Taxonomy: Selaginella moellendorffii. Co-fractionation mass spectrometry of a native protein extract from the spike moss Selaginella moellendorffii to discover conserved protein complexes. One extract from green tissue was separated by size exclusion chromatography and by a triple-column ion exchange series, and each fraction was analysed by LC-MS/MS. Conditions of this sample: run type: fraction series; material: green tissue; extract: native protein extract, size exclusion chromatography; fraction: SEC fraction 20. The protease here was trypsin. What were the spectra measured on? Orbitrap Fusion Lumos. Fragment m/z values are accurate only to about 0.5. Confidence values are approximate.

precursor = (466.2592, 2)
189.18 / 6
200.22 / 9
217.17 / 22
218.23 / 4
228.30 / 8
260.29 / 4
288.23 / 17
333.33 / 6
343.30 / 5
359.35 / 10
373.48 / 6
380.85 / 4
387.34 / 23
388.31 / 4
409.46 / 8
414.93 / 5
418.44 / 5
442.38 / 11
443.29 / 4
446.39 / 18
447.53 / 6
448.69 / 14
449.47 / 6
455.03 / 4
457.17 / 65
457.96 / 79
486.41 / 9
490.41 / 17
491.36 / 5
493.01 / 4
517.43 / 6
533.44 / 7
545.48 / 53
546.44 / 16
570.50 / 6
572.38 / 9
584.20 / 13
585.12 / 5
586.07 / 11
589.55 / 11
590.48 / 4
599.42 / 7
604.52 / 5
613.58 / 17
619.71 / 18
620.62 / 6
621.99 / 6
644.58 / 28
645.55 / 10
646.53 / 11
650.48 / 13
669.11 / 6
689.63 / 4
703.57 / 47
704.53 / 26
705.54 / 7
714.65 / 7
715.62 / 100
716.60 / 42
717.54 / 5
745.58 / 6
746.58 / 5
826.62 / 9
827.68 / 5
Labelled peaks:
218.23 y(2) +AK
333.33 y(3) +D
446.39 y(4) +I
545.48 y(5) +V
644.58 y(6) +V
715.62 y(7) +A
217.17 b(2) +SE
288.23 b(3) +A
387.34 b(4) +V
486.41 b(5) +V
599.42 b(6) +I
714.65 b(7) +D
826.62 y(8)-H2O
189.18 a(2)
260.29 a(3)
359.35 a(4)
200.22 y(2)-H2O or b(2)-NH3
457.17 prec-H2O 2+
388.31 b(4) isotope
447.53 y(4) isotope
546.44 y(5) isotope
645.55 y(6) isotope
716.60 y(7) isotope
Hits:
#1 SEAVVIDAK (high, 99%)
PTMs: none | Monoisotopic mass: 930.5022 Da | Precursor mass error: +1.8 ppm | Matched intensity: 52% | Residues the ladder does not order: S1-E2, A8-K9